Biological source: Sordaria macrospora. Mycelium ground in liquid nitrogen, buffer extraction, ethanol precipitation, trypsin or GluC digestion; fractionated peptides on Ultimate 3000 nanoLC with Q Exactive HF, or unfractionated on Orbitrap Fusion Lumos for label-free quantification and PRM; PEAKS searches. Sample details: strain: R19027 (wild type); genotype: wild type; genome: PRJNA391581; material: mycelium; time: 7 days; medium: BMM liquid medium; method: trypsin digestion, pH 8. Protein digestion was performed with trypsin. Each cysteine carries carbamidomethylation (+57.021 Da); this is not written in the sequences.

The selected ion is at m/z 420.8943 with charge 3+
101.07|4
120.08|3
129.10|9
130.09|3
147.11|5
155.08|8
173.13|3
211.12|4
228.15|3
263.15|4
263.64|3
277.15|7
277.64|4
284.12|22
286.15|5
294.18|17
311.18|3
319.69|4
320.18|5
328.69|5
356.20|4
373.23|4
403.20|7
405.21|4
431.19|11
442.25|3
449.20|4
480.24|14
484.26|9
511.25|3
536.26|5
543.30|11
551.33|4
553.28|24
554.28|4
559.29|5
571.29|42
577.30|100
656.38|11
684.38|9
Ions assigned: 101.07 -> immonium Q, 120.08 -> immonium F, 129.10 -> y1-H2O, 130.09 -> y1-NH3, 147.11 -> y1, 155.08 -> int. PG, 211.12 -> b2-NH3, 228.15 -> b2, 277.15 -> b5-H2O++, 277.64 -> b5-NH3++, 284.12 -> int. PGE, 286.15 -> b5++, 294.18 -> y2, 356.20 -> b3, 405.21 -> y3-H2O, 431.19 -> int. PGEF, 480.24 -> y4, 484.26 -> b4, 543.30 -> a5, 553.28 -> b5-H2O, 559.29 -> y5-H2O, 571.29 -> b5, 577.30 -> y5, 656.38 -> a6, 684.38 -> b6
Candidates: {"ARQQSLPGEFK": 0.99}
Modifications: none
Molecular formula: C55H89N17O17
Intensity explained: 85%
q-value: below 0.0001
Protein: W2 domain-containing protein (SMACR_06459, A0A8S8ZMJ6)
Organism: Sordaria macrospora
Stretches of unproven order: A1-R2, G8-E9